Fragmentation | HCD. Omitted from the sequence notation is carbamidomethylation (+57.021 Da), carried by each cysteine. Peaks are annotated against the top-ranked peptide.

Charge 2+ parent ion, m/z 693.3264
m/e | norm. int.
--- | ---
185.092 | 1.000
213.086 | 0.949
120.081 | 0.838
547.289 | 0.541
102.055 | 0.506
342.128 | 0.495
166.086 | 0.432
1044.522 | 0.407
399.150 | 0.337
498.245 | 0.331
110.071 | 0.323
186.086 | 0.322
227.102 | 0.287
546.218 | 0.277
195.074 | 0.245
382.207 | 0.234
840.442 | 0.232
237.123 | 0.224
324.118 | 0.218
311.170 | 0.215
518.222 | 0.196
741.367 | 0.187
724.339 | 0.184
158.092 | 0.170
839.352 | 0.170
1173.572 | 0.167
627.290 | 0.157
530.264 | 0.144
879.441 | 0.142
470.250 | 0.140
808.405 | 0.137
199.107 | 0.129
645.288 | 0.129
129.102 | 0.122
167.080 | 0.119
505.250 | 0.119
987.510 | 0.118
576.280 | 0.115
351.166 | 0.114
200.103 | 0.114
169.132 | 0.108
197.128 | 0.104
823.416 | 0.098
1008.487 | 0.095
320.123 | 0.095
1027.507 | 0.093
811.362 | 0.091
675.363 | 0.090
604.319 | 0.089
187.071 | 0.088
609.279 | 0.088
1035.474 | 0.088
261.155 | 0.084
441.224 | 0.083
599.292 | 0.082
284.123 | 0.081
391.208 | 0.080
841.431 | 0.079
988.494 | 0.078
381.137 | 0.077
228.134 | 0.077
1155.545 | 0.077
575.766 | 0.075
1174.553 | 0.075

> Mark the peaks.
166.086 = y1 +F | 237.123 = y2 +A | 351.166 = y3 +N | 547.289 = y5 +PV | 741.367 = y7 +GH | 840.442 = y8 +V | 987.510 = y9 +F | 1044.522 = y10 +G | 1173.572 = y11 +E | 213.086 = b2 +DP | 342.128 = b3 +E | 399.150 = b4 +G | 546.218 = b5 +F | 645.288 = b6 +V | 530.264 = y5-NH3 | 724.339 = y7-NH3 | 1155.545 = y11-H2O | 195.074 = b2-H2O | 324.118 = b3-H2O | 381.137 = b4-H2O | 185.092 = a2 | 518.222 = a5 | 158.092 = NA-CO internal | 169.132 = PV-CO internal | 186.086 = NA internal | 187.071 = EG internal | 197.128 = PV internal | 199.107 = PE-CO internal | 227.102 = PE internal | 284.123 = PEG internal | 311.170 = PVN internal | 382.207 = PVNA internal | 391.208 = VGHP internal | 441.224 = FVGH internal | 102.055 = immonium E | 110.071 = immonium H | 120.081 = immonium F

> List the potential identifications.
{"DPEGFVGHPVNAF": "confident, 99%"}

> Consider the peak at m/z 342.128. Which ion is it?
Ion b3 is the peak at m/z 342.128: the first 3 residues (DPE), charge 1+.

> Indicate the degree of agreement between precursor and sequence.
The m/z calculates to 693.3279, so the error is -2.1 ppm.

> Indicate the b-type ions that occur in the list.
b2, b3, b4, b5 and b6.